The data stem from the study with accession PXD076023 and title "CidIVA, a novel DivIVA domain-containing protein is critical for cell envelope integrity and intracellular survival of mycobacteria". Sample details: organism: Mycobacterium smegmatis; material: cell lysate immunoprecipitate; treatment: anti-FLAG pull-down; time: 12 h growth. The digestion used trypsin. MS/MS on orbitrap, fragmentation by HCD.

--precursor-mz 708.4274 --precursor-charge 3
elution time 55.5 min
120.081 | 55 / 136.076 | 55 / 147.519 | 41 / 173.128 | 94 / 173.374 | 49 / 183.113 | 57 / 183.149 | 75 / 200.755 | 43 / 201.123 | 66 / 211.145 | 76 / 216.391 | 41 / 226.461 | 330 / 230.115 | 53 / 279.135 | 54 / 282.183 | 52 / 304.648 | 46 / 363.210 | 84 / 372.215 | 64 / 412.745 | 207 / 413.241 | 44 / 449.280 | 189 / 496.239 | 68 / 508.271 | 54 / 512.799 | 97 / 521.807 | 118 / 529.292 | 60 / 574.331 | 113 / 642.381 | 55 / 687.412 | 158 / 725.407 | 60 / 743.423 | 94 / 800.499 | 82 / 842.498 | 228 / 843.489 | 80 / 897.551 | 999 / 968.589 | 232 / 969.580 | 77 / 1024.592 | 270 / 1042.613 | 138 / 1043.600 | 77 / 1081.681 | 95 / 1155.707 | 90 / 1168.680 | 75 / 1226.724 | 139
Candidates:
- RFPQLTVLSIAPLLANTIR: 99%
Theoretical neutral mass: 2122.2626 Da | Precursor mass error: -1.1 ppm | Cleavages seen: 10 of 18 | Precursor neutral mass: 2122.260 Da | Order taken from the database: R1-Q4, L8-S9, A15-R19
Assignments:
897.551	y8
1024.592	b9-18
968.589	y9
842.498	b7
412.745	b7-18(2+)
449.280	y8(2+)
687.412	y6
1226.724	b11
1042.613	b9
521.807	b9(2+)
574.331	y5
512.799	b9-18(2+)
1081.681	y10
743.423	b6
173.128	int(TV-28)
1155.707	b10
363.210	b6-18(2+)
800.499	y7
211.145	int(PL)
183.149	int(PL-28)
201.123	int(TV)
372.215	b6(2+)
725.407	b6-18
529.292	b4
183.113	int(TV-18)
642.381	b5
120.081	F immonium
282.183	int(IAP)
413.241	b7-17(2+)